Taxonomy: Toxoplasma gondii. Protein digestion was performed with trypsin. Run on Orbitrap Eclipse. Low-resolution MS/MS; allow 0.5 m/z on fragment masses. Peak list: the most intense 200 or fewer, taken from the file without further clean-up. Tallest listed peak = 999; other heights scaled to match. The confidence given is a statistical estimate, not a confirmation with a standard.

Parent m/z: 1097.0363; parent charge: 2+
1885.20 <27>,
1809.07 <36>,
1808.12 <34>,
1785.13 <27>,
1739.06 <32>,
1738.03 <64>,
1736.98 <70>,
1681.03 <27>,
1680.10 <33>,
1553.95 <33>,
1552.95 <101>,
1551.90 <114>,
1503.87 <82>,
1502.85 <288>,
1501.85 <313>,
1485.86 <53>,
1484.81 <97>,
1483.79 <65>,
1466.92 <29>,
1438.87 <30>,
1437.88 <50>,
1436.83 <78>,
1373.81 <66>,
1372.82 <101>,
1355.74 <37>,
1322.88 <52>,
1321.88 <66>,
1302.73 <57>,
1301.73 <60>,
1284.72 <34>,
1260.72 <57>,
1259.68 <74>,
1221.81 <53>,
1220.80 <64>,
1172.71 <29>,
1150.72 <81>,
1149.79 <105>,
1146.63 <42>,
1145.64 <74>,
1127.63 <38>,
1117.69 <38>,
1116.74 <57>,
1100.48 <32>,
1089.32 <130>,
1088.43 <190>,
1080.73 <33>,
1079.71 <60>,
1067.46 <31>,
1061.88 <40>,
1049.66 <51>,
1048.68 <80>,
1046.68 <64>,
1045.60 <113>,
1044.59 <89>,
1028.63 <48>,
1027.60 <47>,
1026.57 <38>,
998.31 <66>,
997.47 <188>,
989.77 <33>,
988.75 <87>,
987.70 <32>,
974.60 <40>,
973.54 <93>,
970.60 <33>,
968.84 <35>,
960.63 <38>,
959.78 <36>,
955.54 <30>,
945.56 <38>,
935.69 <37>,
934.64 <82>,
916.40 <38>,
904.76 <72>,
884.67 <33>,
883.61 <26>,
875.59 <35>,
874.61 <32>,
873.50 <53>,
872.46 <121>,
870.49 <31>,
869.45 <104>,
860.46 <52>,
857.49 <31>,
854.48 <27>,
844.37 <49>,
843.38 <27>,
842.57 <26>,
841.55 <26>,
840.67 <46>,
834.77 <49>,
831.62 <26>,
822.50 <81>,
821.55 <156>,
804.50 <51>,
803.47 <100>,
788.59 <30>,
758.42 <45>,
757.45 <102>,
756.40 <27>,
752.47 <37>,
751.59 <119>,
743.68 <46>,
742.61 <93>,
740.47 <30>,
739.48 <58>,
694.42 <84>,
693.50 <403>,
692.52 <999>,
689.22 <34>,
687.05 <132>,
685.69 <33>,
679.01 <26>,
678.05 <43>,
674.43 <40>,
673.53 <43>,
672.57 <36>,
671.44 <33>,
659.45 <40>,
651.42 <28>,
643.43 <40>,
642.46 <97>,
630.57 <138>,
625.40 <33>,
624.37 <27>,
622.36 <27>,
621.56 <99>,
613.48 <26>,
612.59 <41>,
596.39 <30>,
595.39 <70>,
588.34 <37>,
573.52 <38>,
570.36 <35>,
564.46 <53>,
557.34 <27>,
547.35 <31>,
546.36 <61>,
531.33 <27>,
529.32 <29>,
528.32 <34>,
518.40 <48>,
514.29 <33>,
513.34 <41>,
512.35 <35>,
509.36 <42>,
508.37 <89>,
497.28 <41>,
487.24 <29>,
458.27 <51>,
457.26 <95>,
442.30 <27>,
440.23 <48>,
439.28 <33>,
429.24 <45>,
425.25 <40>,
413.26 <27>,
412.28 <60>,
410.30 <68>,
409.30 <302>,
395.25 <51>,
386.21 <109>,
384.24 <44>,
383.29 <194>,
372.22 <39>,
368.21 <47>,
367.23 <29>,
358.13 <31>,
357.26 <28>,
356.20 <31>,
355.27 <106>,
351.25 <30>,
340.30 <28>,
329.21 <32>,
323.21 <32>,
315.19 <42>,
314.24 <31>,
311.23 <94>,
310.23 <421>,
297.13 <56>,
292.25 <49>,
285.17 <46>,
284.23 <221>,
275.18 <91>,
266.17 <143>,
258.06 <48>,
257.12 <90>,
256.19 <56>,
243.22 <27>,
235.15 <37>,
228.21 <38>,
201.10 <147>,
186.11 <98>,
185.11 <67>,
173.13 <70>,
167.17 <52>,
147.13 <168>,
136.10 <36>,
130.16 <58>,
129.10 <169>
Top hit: AEGQAGKDDTATNLEPSVVYK
Posterior probability: 99%
Close rivals: n/a
Modified residues: none; Formula: C93H149N25O36; Explained intensity: 55%; Bonds covered: 17 of 20
Matched peaks:
| m/z | ion |
|---|---|
| 129.10 | y1-H2O |
| 136.10 | imm(Y) |
| 147.13 | y1 |
| 173.13 | a2 |
| 201.10 | b2 |
| 292.25 | y2-H2O |
| 310.23 | y2 |
| 368.21 | b4-H2O |
| 386.21 | b4 |
| 409.30 | y3 |
| 410.30 | y3 isotope |
| 439.28 | b5-H2O |
| 440.23 | b5-NH3 |
| 457.26 | b5 |
| 497.28 | b6-NH3 |
| 508.37 | y4 |
| 595.39 | y5 |
| 596.39 | y5 isotope |
| 624.37 | b7-H2O |
| 625.40 | b7-NH3 |
| 630.57 | b13++ |
| 642.46 | b7 |
| 643.43 | b7 isotope |
| 687.05 | b14++ |
| 692.52 | y6 |
| 693.50 | y6 isotope |
| 739.48 | b8-H2O |
| 751.59 | b15++ |
| 757.45 | b8 |
| 758.42 | b8 isotope |
| 803.47 | y7-H2O |
| 821.55 | y7 |
| 822.50 | y7 isotope |
| 854.48 | b9-H2O |
| 872.46 | b9 |
| 873.50 | b9 isotope |
| 934.64 | y8 |
| 935.69 | y8 isotope |
| 955.54 | b10-H2O |
| 973.54 | b10 |
| 974.60 | b10 isotope |
| 1026.57 | b11-H2O |
| 1027.60 | b11-NH3 |
| 1044.59 | b11 |
| 1048.68 | y9 |
| 1049.66 | y9 isotope |
| 1088.43 | precursor-H2O++ |
| 1127.63 | b12-H2O |
| 1145.64 | b12 |
| 1146.63 | b12 isotope |
| 1149.79 | y10 |
| 1150.72 | y10 isotope |
| 1220.80 | y11 |
| 1221.81 | y11 isotope |
| 1259.68 | b13 |
| 1260.72 | b13 isotope |
| 1321.88 | y12 |
| 1322.88 | y12 isotope |
| 1355.74 | b14-NH3 |
| 1372.82 | b14 |
| 1373.81 | b14 isotope |
| 1436.83 | y13 |
| 1437.88 | y13 isotope |
| 1483.79 | b15-H2O |
| 1484.81 | b15-NH3 |
| 1485.86 | b15-NH3 isotope |
| 1501.85 | b15 |
| 1502.85 | b15 isotope |
| 1551.90 | y14 |
| 1552.95 | y14 isotope |
| 1736.98 | y16 |
| 1738.03 | y16 isotope |